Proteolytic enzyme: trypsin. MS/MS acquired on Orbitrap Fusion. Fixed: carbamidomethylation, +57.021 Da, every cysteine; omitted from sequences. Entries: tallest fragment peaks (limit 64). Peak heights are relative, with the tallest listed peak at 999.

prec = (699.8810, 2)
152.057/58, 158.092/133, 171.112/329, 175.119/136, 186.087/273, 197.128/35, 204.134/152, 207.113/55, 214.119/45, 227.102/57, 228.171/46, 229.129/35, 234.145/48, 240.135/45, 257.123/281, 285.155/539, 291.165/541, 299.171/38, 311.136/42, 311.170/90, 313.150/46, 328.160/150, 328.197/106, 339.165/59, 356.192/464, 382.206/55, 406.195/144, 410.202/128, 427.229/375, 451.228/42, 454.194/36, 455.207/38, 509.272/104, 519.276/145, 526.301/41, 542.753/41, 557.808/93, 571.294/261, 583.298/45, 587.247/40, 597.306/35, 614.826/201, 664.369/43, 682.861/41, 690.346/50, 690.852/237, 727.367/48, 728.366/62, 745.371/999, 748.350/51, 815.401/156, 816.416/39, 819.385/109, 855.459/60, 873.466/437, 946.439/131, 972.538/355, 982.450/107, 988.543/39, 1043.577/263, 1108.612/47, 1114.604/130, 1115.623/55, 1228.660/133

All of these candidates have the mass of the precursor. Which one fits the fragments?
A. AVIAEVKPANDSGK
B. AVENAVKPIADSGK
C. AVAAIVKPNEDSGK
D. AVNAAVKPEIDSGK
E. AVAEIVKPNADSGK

The answer is D.

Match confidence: 99%
Matched peaks: 204.134: y2, 291.165: y3, 406.195: y4, 519.276: y5, 745.371: y7, 873.466: y8, 972.538: y9, 1043.577: y10, 1114.604: y11, 557.808: y11 2+, 1228.660: y12, 614.826: y12 2+, 664.369: y13 2+, 171.112: b2, 285.155: b3, 356.192: b4, 427.229: b5, 526.301: b6, 1108.612: b11, 727.367: y7-H2O, 855.459: y8-H2O, 339.165: b4-NH3, 410.202: b5-NH3, 509.272: b6-NH3, 328.197: a4, 158.092: internal NA-CO, 186.087: internal NA, 214.119: internal VN, 227.102: internal PE, 228.171: internal VK, 257.123: internal NAA